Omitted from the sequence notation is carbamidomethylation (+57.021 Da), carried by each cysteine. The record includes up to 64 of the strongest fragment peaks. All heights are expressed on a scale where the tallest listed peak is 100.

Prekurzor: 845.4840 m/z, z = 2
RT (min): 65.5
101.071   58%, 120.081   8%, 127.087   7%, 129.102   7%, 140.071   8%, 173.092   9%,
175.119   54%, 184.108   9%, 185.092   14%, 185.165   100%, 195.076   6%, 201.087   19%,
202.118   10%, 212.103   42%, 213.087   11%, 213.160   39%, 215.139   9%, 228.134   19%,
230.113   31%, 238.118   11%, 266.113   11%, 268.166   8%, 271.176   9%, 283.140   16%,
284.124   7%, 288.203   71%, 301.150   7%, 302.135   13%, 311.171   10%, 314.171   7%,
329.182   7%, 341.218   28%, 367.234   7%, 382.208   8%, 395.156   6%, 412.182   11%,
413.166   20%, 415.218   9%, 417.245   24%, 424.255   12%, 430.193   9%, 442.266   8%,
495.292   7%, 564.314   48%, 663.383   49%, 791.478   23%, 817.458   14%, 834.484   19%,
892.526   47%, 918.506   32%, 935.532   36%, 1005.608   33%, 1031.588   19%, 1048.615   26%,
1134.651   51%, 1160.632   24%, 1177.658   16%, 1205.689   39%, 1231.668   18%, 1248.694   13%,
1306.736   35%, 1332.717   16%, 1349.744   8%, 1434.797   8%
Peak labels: 101.071 -> Imm-Q, 120.081 -> Imm-F, 173.092 -> internal TA, 175.119 -> y1, 185.165 -> a2, 201.087 -> internal AE, 202.118 -> internal QT-CO, 212.103 -> internal QT-H2O, 213.160 -> b2, 215.139 -> internal LT, 228.134 -> internal VQ, 230.113 -> internal QT, 271.176 -> y2-NH3, 283.140 -> internal QTA-H2O, 284.124 -> internal TAE-H2O, 288.203 -> y2, 301.150 -> internal QTA, 302.135 -> internal TAE, 311.171 -> internal VQT-H2O, 314.171 -> internal AEL, 329.182 -> internal VQT, 341.218 -> b3, 415.218 -> internal TAEL, 417.245 -> y3, 424.255 -> b4-H2O, 430.193 -> internal QTAE, 442.266 -> b4, 495.292 -> b5-H2O, 564.314 -> y4, 663.383 -> y5, 817.458 -> y6-NH3, 834.484 -> y6, 918.506 -> y7-NH3, 935.532 -> y7, 1031.588 -> y8-NH3, 1048.615 -> y8, 1160.632 -> y9-NH3, 1177.658 -> y9, 1231.668 -> y10-NH3, 1248.694 -> y10, 1332.717 -> y11-NH3, 1349.744 -> y11
Interpretation: LVQTAELTK[+43.0058]VFEIR (0.99)
Explained intensity: 72% | Neutral mass: 1688.953 Da

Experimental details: Sample source (organism): Homo sapiens. The sample: clinical group: histologically normal; time: adult; material: CD4+ T cells; extract: SDS-PAGE gel protein fractionation; method: gel fractionation, LTQ Orbitrap Velos; fraction: 09. Digestion protease: trypsin. Fragmentation was done with HCD.